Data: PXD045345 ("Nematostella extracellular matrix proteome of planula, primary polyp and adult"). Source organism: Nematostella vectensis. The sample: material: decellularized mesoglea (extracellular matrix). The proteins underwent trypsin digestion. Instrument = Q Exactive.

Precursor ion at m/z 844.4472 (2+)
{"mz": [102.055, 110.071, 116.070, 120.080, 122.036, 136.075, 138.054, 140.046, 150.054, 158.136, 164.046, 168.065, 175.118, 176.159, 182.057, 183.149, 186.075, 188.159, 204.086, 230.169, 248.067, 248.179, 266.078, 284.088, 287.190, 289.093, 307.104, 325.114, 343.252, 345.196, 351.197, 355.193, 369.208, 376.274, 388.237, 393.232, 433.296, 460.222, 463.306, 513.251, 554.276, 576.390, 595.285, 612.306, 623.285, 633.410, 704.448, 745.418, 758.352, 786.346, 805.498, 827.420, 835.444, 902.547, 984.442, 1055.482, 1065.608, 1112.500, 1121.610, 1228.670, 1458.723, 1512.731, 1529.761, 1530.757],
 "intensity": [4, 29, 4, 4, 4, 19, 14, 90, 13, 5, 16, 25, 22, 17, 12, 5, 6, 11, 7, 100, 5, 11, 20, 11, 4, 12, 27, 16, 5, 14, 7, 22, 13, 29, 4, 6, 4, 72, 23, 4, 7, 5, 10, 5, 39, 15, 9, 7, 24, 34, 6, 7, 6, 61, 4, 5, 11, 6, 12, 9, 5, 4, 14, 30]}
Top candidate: (tmt)-DDYYPTAGLSK(tmt)
Posterior probability: 99%
Modified residues: a TMT 6/10/11-plex tag on the N-terminus and a TMT 6/10/11-plex tag on K11
Theoretical neutral mass: 1686.8870 Da
Intensity explained: 48%
Bond coverage: 10 of 10
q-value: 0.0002
Residues whose order the peaks leave open: none
Interpreted peaks: imm. Y (136.075), whole tag (230.169), b1 (345.196), y1 (376.274), b2 (460.222), y2 (463.306), y3 (576.390), a3 (595.285), b3 (623.285), y4 (633.410), y5 (704.448), a4 (758.352), b4 (786.346), y6 (805.498), p-H2O++ (835.444), y7 (902.547), b6 (984.442), b7 (1055.482), y8 (1065.608), b8 (1112.500), y9 (1228.670)